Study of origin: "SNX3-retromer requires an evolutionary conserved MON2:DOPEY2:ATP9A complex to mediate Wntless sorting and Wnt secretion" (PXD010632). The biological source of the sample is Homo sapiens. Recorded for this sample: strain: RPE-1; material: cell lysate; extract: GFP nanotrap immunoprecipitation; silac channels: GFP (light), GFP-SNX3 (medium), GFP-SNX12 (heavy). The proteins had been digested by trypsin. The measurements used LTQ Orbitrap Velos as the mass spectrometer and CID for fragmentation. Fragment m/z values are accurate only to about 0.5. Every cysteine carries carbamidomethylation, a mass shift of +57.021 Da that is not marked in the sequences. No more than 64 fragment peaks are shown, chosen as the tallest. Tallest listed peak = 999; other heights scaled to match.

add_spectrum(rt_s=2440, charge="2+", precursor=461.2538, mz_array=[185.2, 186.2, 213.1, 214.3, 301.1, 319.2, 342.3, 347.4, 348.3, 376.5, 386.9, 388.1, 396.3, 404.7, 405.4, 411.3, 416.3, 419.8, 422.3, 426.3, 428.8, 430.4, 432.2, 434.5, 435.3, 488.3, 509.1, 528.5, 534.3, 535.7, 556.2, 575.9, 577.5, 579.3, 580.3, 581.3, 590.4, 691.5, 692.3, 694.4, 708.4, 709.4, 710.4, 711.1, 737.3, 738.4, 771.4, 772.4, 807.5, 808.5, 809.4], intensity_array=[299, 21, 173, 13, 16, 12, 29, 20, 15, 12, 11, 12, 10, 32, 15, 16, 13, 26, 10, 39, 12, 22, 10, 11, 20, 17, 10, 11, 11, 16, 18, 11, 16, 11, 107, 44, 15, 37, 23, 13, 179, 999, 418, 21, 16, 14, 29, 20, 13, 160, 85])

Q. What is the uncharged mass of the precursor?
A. Using (m/z − 1.00728) × 2, the mass is 920.493 Da.

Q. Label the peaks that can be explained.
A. 185.2 (a2), 213.1 (b2), 342.3 (b3), 404.7 (y6++), 580.3 (y4), 581.3 (y4 isotope), 691.5 (y5-H2O), 709.4 (y5), 710.4 (y5 isotope), 771.4 (b6), 808.5 (y6), 809.4 (y6 isotope)

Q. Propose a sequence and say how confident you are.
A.
1. IVEDWQK[Label:2H(4)]	95%

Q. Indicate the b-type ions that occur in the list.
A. b2, b3 and b6.

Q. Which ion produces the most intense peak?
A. That peak, m/z 709.4, is y5: the last 5 residues (EDWQK), charge 1+.